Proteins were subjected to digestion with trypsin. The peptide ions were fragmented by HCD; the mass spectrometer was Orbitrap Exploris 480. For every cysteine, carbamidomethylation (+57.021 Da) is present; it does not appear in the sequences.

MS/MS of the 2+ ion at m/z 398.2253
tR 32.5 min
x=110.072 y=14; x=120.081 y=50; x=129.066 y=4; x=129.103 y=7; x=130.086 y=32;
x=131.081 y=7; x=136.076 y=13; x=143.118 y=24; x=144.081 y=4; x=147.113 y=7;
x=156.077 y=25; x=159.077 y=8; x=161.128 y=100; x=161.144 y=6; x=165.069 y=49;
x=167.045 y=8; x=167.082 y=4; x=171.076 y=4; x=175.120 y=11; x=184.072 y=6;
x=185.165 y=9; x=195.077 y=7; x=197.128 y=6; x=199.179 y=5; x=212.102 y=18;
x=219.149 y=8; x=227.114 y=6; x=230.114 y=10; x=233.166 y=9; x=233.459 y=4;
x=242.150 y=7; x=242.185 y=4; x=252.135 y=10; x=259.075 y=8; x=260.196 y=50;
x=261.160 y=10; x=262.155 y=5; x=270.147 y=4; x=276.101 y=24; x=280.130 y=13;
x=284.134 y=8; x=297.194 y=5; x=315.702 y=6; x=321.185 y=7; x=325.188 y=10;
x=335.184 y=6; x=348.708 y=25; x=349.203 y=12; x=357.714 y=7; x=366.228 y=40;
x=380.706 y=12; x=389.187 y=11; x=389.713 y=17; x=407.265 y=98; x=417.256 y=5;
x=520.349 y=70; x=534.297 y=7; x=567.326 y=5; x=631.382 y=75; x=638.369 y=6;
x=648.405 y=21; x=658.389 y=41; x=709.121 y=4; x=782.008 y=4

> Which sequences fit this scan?
GM[+15.9949]AIFLK (90%)

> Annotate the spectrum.
120.081 immonium F; 129.103 y1-H2O; 130.086 y1-NH3; 147.113 y1; 212.102 b3-CH4SO; 242.185 y2-H2O; 260.196 y2; 276.101 b3; 325.188 b4-CH4SO; 366.228 precursor-CH4SO^2; 389.187 b4; 389.713 precursor-NH3^2; 407.265 y3; 520.349 y4

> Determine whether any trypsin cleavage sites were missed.
Zero missed sites.

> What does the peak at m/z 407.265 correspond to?
m/z 407.265 represents y3, namely the last 3 residues (FLK), charge 1+.